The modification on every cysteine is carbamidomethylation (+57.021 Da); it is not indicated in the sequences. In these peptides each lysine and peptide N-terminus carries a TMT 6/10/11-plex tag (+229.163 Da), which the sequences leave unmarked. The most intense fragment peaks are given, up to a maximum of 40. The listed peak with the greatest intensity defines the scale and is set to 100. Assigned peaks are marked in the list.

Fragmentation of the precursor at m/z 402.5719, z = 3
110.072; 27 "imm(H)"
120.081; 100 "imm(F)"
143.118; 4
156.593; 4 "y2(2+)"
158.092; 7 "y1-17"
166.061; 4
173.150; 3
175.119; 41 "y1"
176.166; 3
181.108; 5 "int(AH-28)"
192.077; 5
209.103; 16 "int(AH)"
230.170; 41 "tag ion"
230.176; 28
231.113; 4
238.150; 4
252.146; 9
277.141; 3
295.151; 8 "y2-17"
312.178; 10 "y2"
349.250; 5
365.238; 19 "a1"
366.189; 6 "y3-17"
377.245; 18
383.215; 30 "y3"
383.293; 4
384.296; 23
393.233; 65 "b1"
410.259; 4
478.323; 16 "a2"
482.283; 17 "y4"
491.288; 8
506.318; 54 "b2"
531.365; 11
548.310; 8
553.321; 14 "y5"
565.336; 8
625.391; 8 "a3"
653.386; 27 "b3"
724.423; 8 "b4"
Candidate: YIFAVAHR (99%)
Modifications: only the fixed ones
Elemental formula: C55[13C]4H89N14[15N]O12
Error: +1.6 ppm
Species: Homo sapiens
Neutral mass: 1204.694 Da
Stretches of unproven order: none

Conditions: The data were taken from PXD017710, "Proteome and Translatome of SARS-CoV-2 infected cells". Taxon: Homo sapiens. Recorded for this sample: run type: fraction series; material: cells; fraction: 7. The digestion used trypsin. Fragmentation was carried out by HCD, with Q Exactive HF as the instrument.